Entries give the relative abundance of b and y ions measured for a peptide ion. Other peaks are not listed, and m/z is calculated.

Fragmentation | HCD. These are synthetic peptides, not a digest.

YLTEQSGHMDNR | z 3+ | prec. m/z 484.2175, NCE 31
[587.749,1.000] [y10++]
[289.162,0.600] [y2]
[816.342,0.400] [y7]
[729.310,0.230] [y6]
[535.229,0.210] [y4]
[644.291,0.210] [y11++]
[944.400,0.210] [y8]
[472.704,0.190] [y8++]
[537.225,0.190] [y9++]
[277.155,0.180] [b2]
[672.288,0.140] [y5]
[404.189,0.110] [y3]
[408.674,0.110] [y7++]
[336.648,0.080] [y5++]
[175.119,0.060] [y1]
[365.158,0.040] [y6++]
[1073.443,0.040] [y9]
[507.245,0.020] [b4]

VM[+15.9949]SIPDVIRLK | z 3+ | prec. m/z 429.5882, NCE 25
[420.769,1.000] [y7++]
[594.344,0.490] [y10++]
[520.827,0.460] [y9++]
[840.530,0.390] [y7]
[314.729,0.240] [y5++]
[247.111,0.180] [b2]
[529.382,0.170] [y4]
[447.227,0.110] [b4]
[628.450,0.080] [y5]
[416.298,0.060] [y3]
[477.311,0.060] [y8++]
[659.307,0.060] [b6]
[743.477,0.060] [y6]
[334.143,0.040] [b3]
[147.113,0.020] [y1]
[265.195,0.020] [y4++]
[260.197,0.010] [y2]
[514.284,0.010] [b9++]

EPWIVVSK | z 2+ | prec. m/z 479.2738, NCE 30
[432.282,1.000] [y4]
[234.145,0.670] [y2]
[333.213,0.570] [y3]
[731.445,0.530] [y6]
[545.366,0.470] [y5]
[147.113,0.160] [y1]
[414.753,0.140] [y7++]
[366.226,0.050] [y6++]

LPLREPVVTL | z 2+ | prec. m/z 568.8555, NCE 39
[805.493,1.000] [b7]
[233.150,0.740] [y2]
[904.561,0.510] [b8]
[609.372,0.280] [b5]
[132.102,0.270] [y1]
[480.329,0.150] [b4]
[353.716,0.130] [b6++]
[1023.620,0.120] [y9]
[211.144,0.100] [b2]
[706.425,0.100] [b6]
[1005.609,0.080] [b9]
[926.567,0.070] [y8]
[305.190,0.060] [b5++]
[403.250,0.040] [b7++]
[813.483,0.030] [y7]
[324.228,0.020] [b3]
[503.308,0.020] [b9++]

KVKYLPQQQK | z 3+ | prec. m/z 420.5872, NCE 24
[628.341,1.000] [y5]
[314.674,0.830] [y5++]
[566.330,0.360] [y9++]
[316.710,0.240] [b5++]
[632.413,0.200] [b5]
[531.289,0.170] [y4]
[403.230,0.130] [y3]
[516.795,0.100] [y8++]
[904.489,0.100] [y7]
[147.113,0.090] [y1]
[429.266,0.070] [b7++]
[365.237,0.060] [b6++]
[493.295,0.050] [b8++]
[557.324,0.050] [b9++]
[228.171,0.040] [b2]
[519.329,0.040] [b4]
[371.216,0.030] [y6++]
[275.171,0.020] [y2]
[356.266,0.020] [b3]
[857.524,0.020] [b7]